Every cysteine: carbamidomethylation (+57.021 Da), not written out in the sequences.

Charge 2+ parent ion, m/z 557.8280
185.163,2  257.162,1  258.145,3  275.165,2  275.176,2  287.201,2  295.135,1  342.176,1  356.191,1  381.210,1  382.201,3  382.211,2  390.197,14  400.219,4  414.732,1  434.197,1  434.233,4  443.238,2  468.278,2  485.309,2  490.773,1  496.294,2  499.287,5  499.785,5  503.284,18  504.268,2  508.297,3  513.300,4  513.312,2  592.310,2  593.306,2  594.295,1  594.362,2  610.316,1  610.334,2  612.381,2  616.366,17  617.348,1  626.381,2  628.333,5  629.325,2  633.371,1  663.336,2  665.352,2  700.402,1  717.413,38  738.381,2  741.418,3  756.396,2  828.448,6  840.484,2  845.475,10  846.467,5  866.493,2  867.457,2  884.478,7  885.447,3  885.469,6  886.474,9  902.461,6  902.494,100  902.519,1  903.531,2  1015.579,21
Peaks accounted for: 275.176 = y2 +QK, 390.197 = y3 +D, 503.284 = y4 +L, 616.366 = y5 +L, 717.413 = y6 +T, 845.475 = y7 +Q, 902.494 = y8 +G, 1015.579 = y9 +L, 508.297 = y9 2+, 499.287 = b5, 612.381 = b6 +L, 840.484 = b8 +LD, 257.162 = y2-H2O, 258.145 = y2-NH3, 828.448 = y7-NH3, 414.732 = y7-NH3 2+, 884.478 = y8-H2O, 885.469 = y8-NH3, 443.238 = y8-NH3 2+, 499.785 = y9-NH3 2+, 381.210 = b4-NH3, 594.362 = b6-H2O, 185.163 = a2, 400.219 = internal-LGQT
Putative peptide: VLGQTLLDQK
ID confidence: 0.99
Mods: none | Theoretical neutral mass: 1113.6394 Da | Precursor mass error: +1.9 ppm | Share of listed intensity explained: 75% | Bond coverage: 8 of 9 | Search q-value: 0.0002 | From protein: Chromosome partition protein Smc (NEF87_004941, A0ABY6HYP9) | Position in protein: 18-27

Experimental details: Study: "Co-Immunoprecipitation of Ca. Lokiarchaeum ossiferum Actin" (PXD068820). The sample was taken from Candidatus Lokiarchaeum ossiferum. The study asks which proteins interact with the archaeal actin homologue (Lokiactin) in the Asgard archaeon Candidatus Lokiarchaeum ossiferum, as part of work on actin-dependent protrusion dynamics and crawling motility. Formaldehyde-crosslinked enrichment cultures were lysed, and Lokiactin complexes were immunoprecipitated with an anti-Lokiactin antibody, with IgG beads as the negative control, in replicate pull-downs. Conditions of this sample: material: formaldehyde-crosslinked cell lysate; treatment: anti-Lokiactin antibody pull-down; extract: immunoprecipitation, on-bead digest. The proteins underwent trypsin digestion. What were the spectra measured on? timsTOF HT.